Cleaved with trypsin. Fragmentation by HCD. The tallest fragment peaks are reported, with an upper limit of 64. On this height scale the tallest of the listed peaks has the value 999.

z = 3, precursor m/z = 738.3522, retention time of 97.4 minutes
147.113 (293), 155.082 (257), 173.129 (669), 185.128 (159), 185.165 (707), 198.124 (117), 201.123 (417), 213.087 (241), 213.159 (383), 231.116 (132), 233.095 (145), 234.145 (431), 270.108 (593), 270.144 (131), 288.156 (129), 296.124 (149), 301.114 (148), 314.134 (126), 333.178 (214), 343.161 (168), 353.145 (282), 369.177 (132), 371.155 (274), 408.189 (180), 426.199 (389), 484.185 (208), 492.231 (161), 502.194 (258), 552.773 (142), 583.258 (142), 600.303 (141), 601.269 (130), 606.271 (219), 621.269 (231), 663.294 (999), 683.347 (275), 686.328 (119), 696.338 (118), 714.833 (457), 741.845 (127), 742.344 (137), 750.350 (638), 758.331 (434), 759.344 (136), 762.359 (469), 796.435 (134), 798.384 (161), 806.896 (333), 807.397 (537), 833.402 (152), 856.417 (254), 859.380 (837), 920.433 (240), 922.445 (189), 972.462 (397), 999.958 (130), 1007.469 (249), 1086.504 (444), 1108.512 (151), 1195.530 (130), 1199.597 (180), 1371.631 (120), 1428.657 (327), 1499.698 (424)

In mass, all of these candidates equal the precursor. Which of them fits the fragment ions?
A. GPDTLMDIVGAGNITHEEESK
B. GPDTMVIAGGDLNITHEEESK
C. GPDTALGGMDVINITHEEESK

B, that is, GPDTMVIAGGDLNITHEEESK.

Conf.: firm, 99%
Ion assignments: y1 (147.113), y2 (234.145), y4 (492.231), y5 (621.269), y6 (758.331), y7 (859.380), y8 (972.462), y9 (1086.504), y10 (1199.597), y10^2 (600.303), y12 (1371.631), y12^2 (686.328), y13 (1428.657), y13^2 (714.833), y14 (1499.698), y14^2 (750.350), y15^2 (806.896), y16^2 (856.417), b2 (155.082), b3 (270.108), b4 (371.155), b5 (502.194), b6 (601.269), y14-NH3^2 (741.845), y15-NH3^2 (798.384), b4-H2O (353.145), b5-H2O (484.185), b6-H2O (583.258), b7-H2O (696.338), a4 (343.161), int. IA (185.128), int. VI-CO (185.165), int. PD (213.087), int. VI (213.159), int. MV (231.116), int. TM (233.095), int. PDT-H2O (296.124), int. AGGD (301.114), int. PDT (314.134), y14-NH3^2+i (742.344), y15^2+i (807.397)